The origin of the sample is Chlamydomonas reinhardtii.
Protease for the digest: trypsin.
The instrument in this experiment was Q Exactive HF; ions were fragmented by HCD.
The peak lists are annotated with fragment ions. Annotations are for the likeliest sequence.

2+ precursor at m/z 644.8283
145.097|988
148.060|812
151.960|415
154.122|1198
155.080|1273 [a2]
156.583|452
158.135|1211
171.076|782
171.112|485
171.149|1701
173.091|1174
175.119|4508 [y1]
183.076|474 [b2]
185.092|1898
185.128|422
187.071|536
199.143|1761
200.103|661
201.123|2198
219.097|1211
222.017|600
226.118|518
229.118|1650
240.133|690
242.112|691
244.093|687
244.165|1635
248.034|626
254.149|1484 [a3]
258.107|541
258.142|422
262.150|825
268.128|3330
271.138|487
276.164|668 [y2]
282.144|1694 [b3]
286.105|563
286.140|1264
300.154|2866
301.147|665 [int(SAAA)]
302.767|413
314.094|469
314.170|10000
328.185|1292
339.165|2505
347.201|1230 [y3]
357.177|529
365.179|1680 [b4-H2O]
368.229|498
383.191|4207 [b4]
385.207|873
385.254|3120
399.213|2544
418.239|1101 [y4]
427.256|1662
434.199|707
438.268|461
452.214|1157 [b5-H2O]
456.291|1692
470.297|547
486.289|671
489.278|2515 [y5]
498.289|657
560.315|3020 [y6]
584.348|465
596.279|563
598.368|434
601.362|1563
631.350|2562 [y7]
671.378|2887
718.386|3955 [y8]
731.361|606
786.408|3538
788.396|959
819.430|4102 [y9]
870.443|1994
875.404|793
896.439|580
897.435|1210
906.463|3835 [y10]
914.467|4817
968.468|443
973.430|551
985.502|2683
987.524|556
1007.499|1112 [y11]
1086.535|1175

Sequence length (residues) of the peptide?
Number of residues: 14.

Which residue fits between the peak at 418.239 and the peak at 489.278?
The step is 71.039; alanine (A) has residue mass 71.037 and matches it.

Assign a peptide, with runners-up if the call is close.
[Gln->pyro-Glu]-QAVTSTSAAAAATR [0.99]